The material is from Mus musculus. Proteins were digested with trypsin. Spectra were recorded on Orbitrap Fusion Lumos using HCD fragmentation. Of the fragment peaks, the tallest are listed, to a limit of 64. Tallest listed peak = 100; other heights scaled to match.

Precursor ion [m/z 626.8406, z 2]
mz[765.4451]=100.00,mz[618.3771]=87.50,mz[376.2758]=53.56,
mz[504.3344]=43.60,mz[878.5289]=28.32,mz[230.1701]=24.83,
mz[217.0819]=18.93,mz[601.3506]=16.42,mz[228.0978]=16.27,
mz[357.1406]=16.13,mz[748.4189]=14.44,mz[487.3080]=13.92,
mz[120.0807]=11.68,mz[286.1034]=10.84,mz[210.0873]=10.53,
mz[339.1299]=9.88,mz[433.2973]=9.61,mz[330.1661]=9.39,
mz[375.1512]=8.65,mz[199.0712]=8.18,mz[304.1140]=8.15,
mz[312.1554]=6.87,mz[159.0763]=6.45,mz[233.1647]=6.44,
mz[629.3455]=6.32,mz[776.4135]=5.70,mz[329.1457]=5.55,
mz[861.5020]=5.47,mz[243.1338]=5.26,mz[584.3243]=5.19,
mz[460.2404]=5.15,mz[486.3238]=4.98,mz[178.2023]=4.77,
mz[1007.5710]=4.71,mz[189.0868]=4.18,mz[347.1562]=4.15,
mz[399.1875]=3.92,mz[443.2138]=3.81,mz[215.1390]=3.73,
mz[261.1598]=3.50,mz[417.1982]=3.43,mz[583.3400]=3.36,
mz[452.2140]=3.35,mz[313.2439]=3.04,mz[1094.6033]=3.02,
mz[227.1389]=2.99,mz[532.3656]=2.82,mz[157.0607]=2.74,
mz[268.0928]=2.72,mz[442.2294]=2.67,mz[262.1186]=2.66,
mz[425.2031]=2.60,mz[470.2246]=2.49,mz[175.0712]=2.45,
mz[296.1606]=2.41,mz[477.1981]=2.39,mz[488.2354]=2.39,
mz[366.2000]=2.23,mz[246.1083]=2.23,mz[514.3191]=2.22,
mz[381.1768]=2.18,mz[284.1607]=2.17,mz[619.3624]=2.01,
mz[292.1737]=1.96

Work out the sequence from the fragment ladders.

Converting the precursor at m/z 626.8406 (2+) to neutral mass gives 1251.667 Da.

From a start of water plus a proton (19.018), the y ions read from the C-terminal end:
y1 376.2758: +357.2580 = K(+229.16)
y2 504.3344: +128.0586 = Q
y3 618.3771: +114.0427 = N
y4 765.4451: +147.0680 = F
y5 878.5289: +113.0838 = L/I
y6 1007.5710: +129.0421 = E
y7 1094.6033: +87.0323 = S
The whole peptide (MH+) lies 158.07 above the last y ion, matching a gap (could be A + S, or G + T, in either order)

b series from the N-terminal end, starting value H+ (1.007):
b2 159.0763: +158.0690 = a gap (could be A + S, or G + T, in either order)
b3 246.1083: +87.0320 = S
b4 375.1512: +129.0429 = E
b5 488.2354: +113.0842 = L/I

Result: <158.0690>SELFNQK(tmt), incomplete where a mass is shown. I and L are not distinguished.

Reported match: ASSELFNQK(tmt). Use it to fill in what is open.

158.0690: AS, 158.069 by calculation
Its calculated mass is 1251.666 Da, and the precursor gives 1251.667.

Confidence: firm, 99%
Peak annotations:
- 120.0807: F immonium
- 157.0607: internal SS-H2O
- 159.0763: b2+
- 175.0712: internal SS
- 189.0868: internal SE-CO
- 199.0712: internal SE-H2O
- 215.1390: internal EL-CO
- 217.0819: internal SE
- 228.0978: b3-H2O+
- 230.1701: tag ion
- 233.1647: internal LF-CO
- 243.1338: internal EL
- 246.1083: b3+
- 261.1598: internal LF
- 262.1186: internal FN
- 286.1034: internal SSE-H2O
- 304.1140: internal SSE
- 312.1554: internal SEL-H2O
- 330.1661: internal SEL
- 347.1562: a4+
- 357.1406: b4-H2O+
- 375.1512: b4+
- 376.2758: y1+
- 417.1982: internal SSEL
- 460.2404: a5+
- 470.2246: b5-H2O+
- 486.3238: y2-H2O+
- 487.3080: y2-NH3+
- 488.2354: b5+
- 504.3344: y2+
- 601.3506: y3-NH3+
- 618.3771: y3+
- 748.4189: y4-NH3+
- 765.4451: y4+
- 861.5020: y5-NH3+
- 878.5289: y5+
- 1007.5710: y6+
- 1094.6033: y7+